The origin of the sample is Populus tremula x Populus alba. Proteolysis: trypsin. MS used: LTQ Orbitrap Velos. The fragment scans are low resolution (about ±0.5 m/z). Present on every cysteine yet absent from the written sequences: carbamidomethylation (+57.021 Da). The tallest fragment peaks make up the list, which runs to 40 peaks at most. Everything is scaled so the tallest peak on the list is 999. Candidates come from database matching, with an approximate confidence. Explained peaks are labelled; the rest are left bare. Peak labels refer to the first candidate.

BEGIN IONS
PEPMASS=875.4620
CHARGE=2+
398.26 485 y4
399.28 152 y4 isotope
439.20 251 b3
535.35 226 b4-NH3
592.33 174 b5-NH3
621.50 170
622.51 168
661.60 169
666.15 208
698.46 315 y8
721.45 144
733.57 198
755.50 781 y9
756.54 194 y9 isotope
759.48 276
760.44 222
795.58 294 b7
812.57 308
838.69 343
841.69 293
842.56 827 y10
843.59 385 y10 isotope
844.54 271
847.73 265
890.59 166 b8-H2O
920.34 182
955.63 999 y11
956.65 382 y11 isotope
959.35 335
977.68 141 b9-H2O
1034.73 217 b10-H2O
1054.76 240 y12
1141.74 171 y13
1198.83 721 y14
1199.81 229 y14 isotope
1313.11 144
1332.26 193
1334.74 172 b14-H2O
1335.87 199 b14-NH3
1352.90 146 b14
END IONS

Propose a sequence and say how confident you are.
QYFIGSVLSGGGSVPGPK, very high

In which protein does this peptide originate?
Uncharacterized protein (POPTR_009G153900v4, A0ACC0SIJ8, Populus trichocarpa), residues 70 to 87; the same sequence is also encoded elsewhere (other genes: 4).